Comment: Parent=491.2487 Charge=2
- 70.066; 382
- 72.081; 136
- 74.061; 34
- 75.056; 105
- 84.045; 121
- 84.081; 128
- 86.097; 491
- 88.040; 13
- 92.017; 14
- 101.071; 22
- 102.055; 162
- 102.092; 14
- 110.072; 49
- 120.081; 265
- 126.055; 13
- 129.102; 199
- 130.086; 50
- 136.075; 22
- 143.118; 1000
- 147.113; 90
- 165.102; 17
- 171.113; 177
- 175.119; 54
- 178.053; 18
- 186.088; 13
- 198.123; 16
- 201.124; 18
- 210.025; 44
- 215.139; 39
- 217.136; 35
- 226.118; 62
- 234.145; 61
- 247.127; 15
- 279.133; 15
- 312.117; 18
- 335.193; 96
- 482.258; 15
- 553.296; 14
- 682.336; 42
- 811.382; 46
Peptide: GIEEAFTSK (prob. 99%)
Chemical formula: C43H68N10O16
Calculated monoisotopic mass: 980.4815 Da
Mass error: +1.4 ppm
Intensity explained: 73%
From protein: Alpha-1-antichymotrypsin (SERPINA3, P01011)
Organism: Homo sapiens
Cleavage: one end was not made by the enzyme
Stretches of unproven order: G1-I2
Peaks accounted for: [(74.06, "imm T"), (84.05, "imm E-H2O"), (84.08, "imm K-NH3"), (86.10, "imm L/I"), (102.06, "imm E"), (120.08, "imm F"), (129.10, "y1-H2O"), (130.09, "y1-NH3"), (143.12, "a2"), (147.11, "y1"), (171.11, "b2"), (234.15, "y2"), (335.19, "y3"), (482.26, "y4"), (553.30, "y5"), (682.34, "y6"), (811.38, "y7")]

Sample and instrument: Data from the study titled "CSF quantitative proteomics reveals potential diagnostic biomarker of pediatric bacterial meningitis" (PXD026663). Origin (species): Homo sapiens. Protease: trypsin. The peptides were measured on Q Exactive. Processing: isotope clusters collapsed and converted to charge 1; other peaks left as measured.